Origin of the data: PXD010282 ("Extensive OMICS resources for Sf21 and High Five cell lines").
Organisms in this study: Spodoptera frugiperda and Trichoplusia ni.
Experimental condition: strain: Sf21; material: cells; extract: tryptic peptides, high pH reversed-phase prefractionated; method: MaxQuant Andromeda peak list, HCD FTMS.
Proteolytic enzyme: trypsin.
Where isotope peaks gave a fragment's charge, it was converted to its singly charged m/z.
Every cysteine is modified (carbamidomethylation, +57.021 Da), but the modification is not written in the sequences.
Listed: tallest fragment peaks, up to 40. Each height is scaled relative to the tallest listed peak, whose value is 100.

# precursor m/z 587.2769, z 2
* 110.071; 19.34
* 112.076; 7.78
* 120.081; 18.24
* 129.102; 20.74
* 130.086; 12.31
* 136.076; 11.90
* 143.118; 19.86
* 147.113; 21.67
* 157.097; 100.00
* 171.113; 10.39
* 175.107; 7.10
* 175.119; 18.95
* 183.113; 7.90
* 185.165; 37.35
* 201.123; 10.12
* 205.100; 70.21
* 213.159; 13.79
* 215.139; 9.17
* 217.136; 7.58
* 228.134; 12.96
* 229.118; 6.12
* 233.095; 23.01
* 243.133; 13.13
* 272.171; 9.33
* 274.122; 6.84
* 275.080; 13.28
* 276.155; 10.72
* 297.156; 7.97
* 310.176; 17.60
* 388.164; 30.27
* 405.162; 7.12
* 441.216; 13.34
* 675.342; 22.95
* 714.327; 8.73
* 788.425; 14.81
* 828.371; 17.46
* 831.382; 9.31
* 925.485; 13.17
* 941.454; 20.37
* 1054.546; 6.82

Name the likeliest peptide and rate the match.
TMLNCLMYK, 99%

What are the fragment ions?
129.102 [y1-H2O], 130.086 [y1-NH3], 136.076 [imm. Y], 147.113 [y1], 205.100 [a2], 233.095 [b2], 310.176 [y2], 388.164 [int. LNC], 405.162 [int. CLM], 441.216 [y3], 714.327 [y5], 828.371 [y6], 941.454 [y7]

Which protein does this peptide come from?
dolichyl-diphosphooligosaccharide--protein glycotransferase (LOC118275936, A0A9R0DEK2, Spodoptera frugiperda), residues 660 to 668; number of other genes with the same peptide: 3.

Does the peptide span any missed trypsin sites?
No missed cleavages.